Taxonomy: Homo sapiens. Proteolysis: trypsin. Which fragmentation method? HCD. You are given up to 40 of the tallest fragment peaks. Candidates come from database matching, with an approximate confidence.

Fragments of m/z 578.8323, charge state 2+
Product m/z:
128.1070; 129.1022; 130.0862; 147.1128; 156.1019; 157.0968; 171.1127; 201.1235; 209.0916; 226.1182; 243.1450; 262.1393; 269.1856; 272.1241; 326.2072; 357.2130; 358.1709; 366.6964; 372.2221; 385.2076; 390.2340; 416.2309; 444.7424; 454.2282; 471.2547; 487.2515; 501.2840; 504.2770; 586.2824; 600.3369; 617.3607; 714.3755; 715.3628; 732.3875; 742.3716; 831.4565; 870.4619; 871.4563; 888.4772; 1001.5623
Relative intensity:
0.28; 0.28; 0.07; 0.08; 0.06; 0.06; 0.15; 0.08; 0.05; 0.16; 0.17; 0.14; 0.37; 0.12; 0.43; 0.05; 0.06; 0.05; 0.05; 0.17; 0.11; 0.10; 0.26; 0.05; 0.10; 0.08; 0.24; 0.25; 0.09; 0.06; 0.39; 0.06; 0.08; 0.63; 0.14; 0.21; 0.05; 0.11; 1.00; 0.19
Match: (ac)-IIGVDINKDK
ID confidence: firm
Modified residues: acetylation on the N-terminus
Molecular formula: C51H89N13O17
Monoisotopic mass: 1155.6499 Da
Precursor mass error: +0.1 ppm
Cleavages seen: 9 of 9
Species: Homo sapiens
Precursor neutral mass: 1155.650 Da
Peak assignments: 128.1070 is a1; 129.1022 is y1-H2O; 130.0862 is y1-NH3; 147.1128 is y1; 156.1019 is b1; 157.0968 is int. GV; 171.1127 is int. IG; 243.1450 is int. NK; 262.1393 is y2; 269.1856 is b2; 272.1241 is int. GVD; 326.2072 is b3; 358.1709 is int. NKD; 366.6964 is y6 2+; 372.2221 is y3-H2O; 385.2076 is int. IGVD; 390.2340 is y3; 416.2309 is y7 2+; 444.7424 is y8 2+; 471.2547 is int. DINK; 487.2515 is y4-NH3; 501.2840 is y9 2+; 504.2770 is y4; 600.3369 is y5-NH3; 617.3607 is y5; 714.3755 is y6-H2O; 715.3628 is y6-NH3; 732.3875 is y6; 831.4565 is y7; 870.4619 is y8-H2O; 871.4563 is y8-NH3; 888.4772 is y8; 1001.5623 is y9